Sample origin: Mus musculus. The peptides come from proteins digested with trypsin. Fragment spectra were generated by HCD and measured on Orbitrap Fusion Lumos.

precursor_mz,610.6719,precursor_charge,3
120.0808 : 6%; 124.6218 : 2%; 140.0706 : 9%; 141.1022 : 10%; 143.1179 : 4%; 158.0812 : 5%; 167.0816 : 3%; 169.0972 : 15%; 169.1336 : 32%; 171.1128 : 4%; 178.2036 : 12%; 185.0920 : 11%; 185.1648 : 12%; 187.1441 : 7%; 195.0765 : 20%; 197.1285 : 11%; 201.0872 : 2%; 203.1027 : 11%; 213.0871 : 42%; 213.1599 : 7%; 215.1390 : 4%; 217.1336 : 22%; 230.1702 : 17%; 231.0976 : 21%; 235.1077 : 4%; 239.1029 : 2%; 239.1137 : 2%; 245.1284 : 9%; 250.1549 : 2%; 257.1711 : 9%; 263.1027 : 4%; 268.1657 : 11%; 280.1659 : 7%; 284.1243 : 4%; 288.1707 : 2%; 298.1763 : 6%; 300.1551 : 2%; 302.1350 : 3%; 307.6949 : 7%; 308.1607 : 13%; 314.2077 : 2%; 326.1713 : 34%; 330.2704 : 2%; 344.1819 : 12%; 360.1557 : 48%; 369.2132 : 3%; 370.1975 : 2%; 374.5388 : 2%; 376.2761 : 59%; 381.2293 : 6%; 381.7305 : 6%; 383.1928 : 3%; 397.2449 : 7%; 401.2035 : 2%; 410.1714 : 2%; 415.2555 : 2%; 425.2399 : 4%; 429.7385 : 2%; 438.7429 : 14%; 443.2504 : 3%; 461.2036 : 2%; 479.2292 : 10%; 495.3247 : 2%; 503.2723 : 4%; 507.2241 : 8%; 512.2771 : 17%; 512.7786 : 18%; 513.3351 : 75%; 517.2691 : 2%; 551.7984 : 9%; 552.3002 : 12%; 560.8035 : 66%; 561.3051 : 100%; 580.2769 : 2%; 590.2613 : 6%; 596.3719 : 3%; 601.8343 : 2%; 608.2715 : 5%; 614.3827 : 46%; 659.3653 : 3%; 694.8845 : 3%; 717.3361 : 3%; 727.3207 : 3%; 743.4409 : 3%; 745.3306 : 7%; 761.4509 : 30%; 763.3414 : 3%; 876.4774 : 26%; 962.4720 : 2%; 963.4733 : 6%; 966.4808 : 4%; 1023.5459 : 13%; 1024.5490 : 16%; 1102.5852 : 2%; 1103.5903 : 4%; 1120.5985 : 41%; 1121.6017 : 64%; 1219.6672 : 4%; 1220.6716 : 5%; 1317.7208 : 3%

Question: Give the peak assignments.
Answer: 376.28 [y1 +K(tmt)] | 513.34 [y2 +H] | 257.17 [y2^2] | 614.38 [y3 +T] | 307.69 [y3^2] | 761.45 [y4 +F] | 381.23 [y4^2] | 876.48 [y5 +D] | 438.74 [y5^2] | 1023.55 [y6 +F] | 512.28 [y6^2] | 1120.60 [y7 +P] | 560.80 [y7^2] | 1219.67 [y8 +V] | 231.10 [b2 +ET] | 344.18 [b3 +I] | 443.25 [b4 +V] | 495.32 [y2-H2O] | 596.37 [y3-H2O] | 743.44 [y4-H2O] | 429.74 [y5-H2O^2] | 503.27 [y6-H2O^2] | 1102.59 [y7-H2O] | 551.80 [y7-H2O^2] | 213.09 [b2-H2O] | 326.17 [b3-H2O] | 425.24 [b4-H2O] | 203.10 [a2] | 415.26 [a4] | 141.10 [AP-CO internal] | 143.12 [VA-CO internal] | 169.10 [AP internal] | 169.13 [PV-CO internal] | 171.11 [VA internal] | 185.16 [IV-CO internal] | 187.14 [TI-CO internal] | 197.13 [PV internal] | 213.16 [IV internal] | 215.14 [TI internal] | 217.13 [PF-CO internal] | 235.11 [FD-CO internal] | 239.11 [TH internal] | 245.13 [PF internal] | 263.10 [FD internal] | 268.17 [VAP internal] | 314.21 [TIV internal] | 360.16 [PFD internal] | 410.17 [FDF internal] | 507.22 [PFDF internal] | 608.27 [PFDFT internal] | 745.33 [PFDFTH internal] | 120.08 [immonium F] | 230.17 [intact tag] | 512.78 [y6^2 13C] | 552.30 [y7-H2O^2 13C] | 1024.55 [y6 13C] | 1220.67 [y8 13C]

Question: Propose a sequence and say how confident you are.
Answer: ETIVAPVPFDFTHK(tmt) (prob. 99%)

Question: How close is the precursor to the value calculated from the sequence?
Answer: Calculation gives m/z 610.6715, hence an error of +0.7 ppm.